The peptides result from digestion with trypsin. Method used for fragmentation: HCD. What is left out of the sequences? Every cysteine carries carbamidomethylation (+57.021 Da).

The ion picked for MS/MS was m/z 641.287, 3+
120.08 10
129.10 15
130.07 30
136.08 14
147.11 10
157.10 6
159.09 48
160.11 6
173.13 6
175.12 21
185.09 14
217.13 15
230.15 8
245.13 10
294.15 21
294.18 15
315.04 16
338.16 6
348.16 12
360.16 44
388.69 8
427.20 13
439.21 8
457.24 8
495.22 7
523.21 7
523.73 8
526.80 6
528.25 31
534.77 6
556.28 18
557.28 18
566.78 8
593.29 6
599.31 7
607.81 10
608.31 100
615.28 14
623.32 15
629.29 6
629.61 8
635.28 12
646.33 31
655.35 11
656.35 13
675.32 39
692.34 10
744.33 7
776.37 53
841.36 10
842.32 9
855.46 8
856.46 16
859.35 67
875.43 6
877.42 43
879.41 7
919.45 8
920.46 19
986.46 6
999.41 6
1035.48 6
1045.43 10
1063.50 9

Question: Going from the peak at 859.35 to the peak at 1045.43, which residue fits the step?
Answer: Observed 186.08, residue mass 186.08, matched to tryptophan (W).

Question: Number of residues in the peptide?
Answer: The peptide has 15 residues.

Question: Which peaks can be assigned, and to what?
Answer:
m/z 120.08: imm F
m/z 159.09: imm W
m/z 175.12: y(1)
m/z 338.16: y(5)^2
m/z 388.69: y(6)^2
m/z 427.20: y(3)
m/z 439.21: y(7)^2
m/z 523.73: y(8)-NH3^2
m/z 528.25: y(4)
m/z 615.28: b(5)
m/z 635.28: p-H2O^3
m/z 675.32: y(5)
m/z 744.33: b(6)
m/z 776.37: y(6)
m/z 842.32: b(7)-NH3
m/z 859.35: b(7)
m/z 877.42: y(7)
m/z 1045.43: b(8)
m/z 1063.50: y(8)

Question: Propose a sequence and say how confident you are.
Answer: QRDSQEDWTTFTHDR
Probability correct: 0.99

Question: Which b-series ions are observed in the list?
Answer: b5, b6, b7 and b8.

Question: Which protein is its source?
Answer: Phosphatidylinositol 3,4,5-trisphosphate 5-phosphatase 2 (INPPL1, O15357), residues 349 to 363.